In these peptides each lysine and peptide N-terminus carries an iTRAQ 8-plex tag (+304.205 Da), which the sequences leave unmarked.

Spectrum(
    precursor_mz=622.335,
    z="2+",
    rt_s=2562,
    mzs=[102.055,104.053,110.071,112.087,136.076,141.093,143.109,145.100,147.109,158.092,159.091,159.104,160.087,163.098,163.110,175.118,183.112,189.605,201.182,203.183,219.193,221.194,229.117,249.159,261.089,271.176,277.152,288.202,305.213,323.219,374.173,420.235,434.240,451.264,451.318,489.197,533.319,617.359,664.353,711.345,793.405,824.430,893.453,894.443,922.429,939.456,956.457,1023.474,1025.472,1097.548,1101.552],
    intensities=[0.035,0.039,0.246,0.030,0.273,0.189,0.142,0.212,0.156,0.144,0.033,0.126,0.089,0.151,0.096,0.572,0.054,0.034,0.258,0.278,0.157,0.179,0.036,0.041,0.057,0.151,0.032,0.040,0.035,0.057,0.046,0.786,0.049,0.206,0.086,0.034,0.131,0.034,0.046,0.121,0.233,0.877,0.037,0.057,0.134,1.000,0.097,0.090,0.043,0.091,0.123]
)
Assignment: N(deam)IMEYLR (99%)
Calculated monoisotopic mass: 1242.6585 Da; Cleavages seen: 6 of 6; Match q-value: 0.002; Order not fixed by the main ion series: none
Peak assignments: y(1) (175.12); y(2) (288.20); y(3) (451.26); y(5) (711.35); y(6) (824.43); b(1) (420.24); b(2) (533.32); b(3) (664.35); b(4) (793.41); b(5) (956.46); y(1)-NH3 (158.09); y(2)-NH3 (271.18); y(3)-NH3 (434.24); b(5)-NH3 (939.46); int. YL-CO (249.16); int. ME (261.09); int. YL (277.15); int. IME (374.17); imm(E) (102.06); imm(M) (104.05); imm(R-NH3) (112.09); imm(Y) (136.08); intact tag (305.21)

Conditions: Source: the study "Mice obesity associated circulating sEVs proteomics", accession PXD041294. Proteolytic enzyme: trypsin. MS used: Q Exactive.